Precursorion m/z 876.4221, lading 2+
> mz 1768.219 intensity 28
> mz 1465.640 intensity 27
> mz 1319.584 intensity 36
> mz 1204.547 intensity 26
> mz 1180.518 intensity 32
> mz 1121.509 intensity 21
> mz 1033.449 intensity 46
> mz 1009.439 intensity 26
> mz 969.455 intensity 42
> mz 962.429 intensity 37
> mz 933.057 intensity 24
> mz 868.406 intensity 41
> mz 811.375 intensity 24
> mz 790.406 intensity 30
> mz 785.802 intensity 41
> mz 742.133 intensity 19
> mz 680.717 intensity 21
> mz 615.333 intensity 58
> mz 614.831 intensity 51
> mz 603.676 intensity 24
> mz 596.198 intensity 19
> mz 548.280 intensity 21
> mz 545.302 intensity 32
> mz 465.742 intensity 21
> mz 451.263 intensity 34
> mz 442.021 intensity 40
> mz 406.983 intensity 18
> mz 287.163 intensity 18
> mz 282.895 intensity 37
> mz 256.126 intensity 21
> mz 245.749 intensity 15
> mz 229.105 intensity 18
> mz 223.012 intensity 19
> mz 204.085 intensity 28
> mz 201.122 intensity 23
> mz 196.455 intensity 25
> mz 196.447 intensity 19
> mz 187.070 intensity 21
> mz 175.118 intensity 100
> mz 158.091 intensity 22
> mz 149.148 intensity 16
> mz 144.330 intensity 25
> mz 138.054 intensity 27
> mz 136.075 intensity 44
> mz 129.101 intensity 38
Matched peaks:
175.118 → y1
545.302 → y4
962.429 → y7
1204.547 → y9
1319.584 → y10
548.280 → b4
790.406 → b6
158.091 → y1-NH3
136.075 → imm Y
Sequences that fit: {"IYRDLEQC(cam)EEQIR": "90%"}
Formula: C73H118N22O26S
Explained intensity: 26%
Bonds covered: 5 of 12
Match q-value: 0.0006
Protein: Envoplakin-like (LOC115575925, A0A671U1W8)
Neutral mass: 1750.830 Da
Order taken from the database: I1-R3, L5-E6, Q7-E9, E10-I12

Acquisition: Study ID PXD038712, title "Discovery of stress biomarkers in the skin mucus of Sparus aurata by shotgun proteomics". This one is from Sparus aurata. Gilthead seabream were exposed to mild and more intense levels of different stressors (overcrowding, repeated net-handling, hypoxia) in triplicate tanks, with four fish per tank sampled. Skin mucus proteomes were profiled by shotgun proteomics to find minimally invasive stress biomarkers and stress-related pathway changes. Conditions of this sample: material: skin mucus; treatment: hypoxia. The peptides result from digestion with trypsin. The peptides were measured on Q Exactive.